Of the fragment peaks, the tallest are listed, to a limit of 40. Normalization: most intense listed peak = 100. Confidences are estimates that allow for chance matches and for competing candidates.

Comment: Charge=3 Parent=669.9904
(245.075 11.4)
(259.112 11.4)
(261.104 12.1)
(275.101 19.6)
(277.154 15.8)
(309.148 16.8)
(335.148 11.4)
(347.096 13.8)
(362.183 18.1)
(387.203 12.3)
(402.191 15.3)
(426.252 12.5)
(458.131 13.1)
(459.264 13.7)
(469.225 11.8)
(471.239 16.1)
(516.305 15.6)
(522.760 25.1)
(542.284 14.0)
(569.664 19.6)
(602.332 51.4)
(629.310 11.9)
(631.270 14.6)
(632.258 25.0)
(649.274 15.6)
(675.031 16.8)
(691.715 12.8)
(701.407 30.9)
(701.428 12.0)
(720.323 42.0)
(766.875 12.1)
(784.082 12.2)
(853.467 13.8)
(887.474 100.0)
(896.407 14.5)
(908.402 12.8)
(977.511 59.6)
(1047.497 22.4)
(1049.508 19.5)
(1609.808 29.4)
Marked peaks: y4+ (602.332) | y5+ (701.407) | y7+ (887.474) | y8+ (1047.497) | b5+ (649.274) | b6+ (720.323) | b2-NH3+ (275.101) | b3-H2O+ (387.203) | b5-H2O+ (631.270) | b5-NH3+ (632.258) | ED internal (245.075) | YL internal (277.154)
Top hit: QYLEDALQC(+57.02)GEVIWQR
Confidence: very likely
Modifications: carbamidomethylation on C9 | Elemental formula: C88H134N24O28S | Precursor mass error: -1.3 ppm | Bond coverage: 6 of 15 | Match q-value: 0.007 | Precursor neutral mass: 2006.949 Da

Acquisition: Experimental condition: extract: PBS wash with protease inhibitors. Proteins were digested with trypsin. Spectra from timsTOF Pro.